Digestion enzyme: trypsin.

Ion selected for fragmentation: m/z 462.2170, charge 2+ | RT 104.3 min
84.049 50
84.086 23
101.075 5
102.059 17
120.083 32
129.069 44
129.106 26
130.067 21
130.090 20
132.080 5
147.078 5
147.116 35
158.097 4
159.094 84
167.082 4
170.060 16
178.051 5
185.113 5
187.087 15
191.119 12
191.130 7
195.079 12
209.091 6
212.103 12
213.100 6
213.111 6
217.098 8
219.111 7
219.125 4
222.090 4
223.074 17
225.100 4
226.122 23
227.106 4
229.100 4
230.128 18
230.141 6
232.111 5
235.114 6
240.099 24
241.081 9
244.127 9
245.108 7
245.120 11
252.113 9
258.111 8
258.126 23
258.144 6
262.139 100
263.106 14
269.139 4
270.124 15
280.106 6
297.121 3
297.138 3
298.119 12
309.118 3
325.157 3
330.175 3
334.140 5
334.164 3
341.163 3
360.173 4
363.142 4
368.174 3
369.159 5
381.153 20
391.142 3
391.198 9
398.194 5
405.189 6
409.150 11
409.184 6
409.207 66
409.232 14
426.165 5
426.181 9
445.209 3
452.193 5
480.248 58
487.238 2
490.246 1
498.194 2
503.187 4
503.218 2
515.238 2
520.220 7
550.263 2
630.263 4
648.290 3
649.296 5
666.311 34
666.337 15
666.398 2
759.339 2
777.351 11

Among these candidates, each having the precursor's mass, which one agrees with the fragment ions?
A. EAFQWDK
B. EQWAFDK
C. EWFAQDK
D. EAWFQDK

Choice B, EQWAFDK. Ion types: b and y; matched: 3 for A, 8 for B, 3 for C and 4 for D.

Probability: 99%
Annotation: {"y2": 262.139, "immonium W": 159.094, "y3": 409.207, "y4": 480.248, "y1": 147.116, "immonium F": 120.083, "y1-H2O": 129.106, "b2-H2O": 240.099, "internal-WA": 258.126, "y1-NH3": 130.090, "internal-WA-CO": 230.128, "a1": 102.059, "y5": 666.337, "internal-FD": 263.106, "internal-AF-CO": 191.119, "b6": 777.351, "y2-H2O": 244.127, "b3-H2O": 426.181, "y3-H2O": 391.198, "b2-NH3": 241.081, "b2": 258.111, "internal-AF": 219.111, "internal-WAFD": 520.220, "y2-NH3": 245.108, "internal-FD-CO": 235.114, "y4-NH3^2": 232.111, "y5-NH3": 649.296, "internal-AFD": 334.140, "immonium Q": 101.075, "y5-NH3^2": 325.157, "y5-H2O": 648.290, "b4-NH3": 498.194, "b4": 515.238, "a4": 487.238, "b6-H2O": 759.339}